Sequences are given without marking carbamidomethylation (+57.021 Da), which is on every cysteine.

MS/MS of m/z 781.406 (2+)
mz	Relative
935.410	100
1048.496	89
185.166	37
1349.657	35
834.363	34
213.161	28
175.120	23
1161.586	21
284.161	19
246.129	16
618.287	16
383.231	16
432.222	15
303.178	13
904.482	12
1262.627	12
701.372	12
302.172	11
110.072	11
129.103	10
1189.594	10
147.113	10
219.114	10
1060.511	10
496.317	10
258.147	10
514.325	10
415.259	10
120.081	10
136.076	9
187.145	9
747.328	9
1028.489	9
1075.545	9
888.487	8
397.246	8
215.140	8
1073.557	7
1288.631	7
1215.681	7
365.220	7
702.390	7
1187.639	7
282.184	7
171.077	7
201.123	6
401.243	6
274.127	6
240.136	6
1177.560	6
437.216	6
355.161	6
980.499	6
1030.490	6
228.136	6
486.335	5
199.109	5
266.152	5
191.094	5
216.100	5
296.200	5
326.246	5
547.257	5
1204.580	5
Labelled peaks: 175.120 y1 +R, 303.178 y2 +Q, 432.222 y3 +E, 618.287 y5 +AD, 747.328 y6 +E, 834.363 y7 +S, 935.410 y8 +T, 1048.496 y9 +I, 1161.586 y10 +L, 1262.627 y11 +T, 1349.657 y12 +S, 213.161 b2 +VL, 401.243 b4 +ST, 514.325 b5 +L, 1030.490 y9-H2O, 282.184 b3-H2O, 383.231 b4-H2O, 496.317 b5-H2O, 185.166 a2, 187.145 int. TL-CO, 201.123 int. LS, 215.140 int. TL, 284.161 int. LST-H2O, 302.172 int. LST, 415.259 int. LSTL
Putative peptide: VLSTLITSEADEQR
Certainty: confident
PTMs: none
Monoisotopic mass: 1560.7995 Da
Explained intensity: 65%
Bond coverage: 11 of 13
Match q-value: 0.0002
Organism: Streptomyces rimosus
Neutral mass: 1560.797 Da

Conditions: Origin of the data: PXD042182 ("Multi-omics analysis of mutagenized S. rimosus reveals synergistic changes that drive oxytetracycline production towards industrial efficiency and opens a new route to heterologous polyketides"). The sample originates from Streptomyces rimosus subsp. rimosus. Conditions of this sample: material: cells. Protease used: trypsin. What were the spectra measured on? Q Exactive HF. Processing: isotope clusters collapsed and converted to charge 1; other peaks left as measured.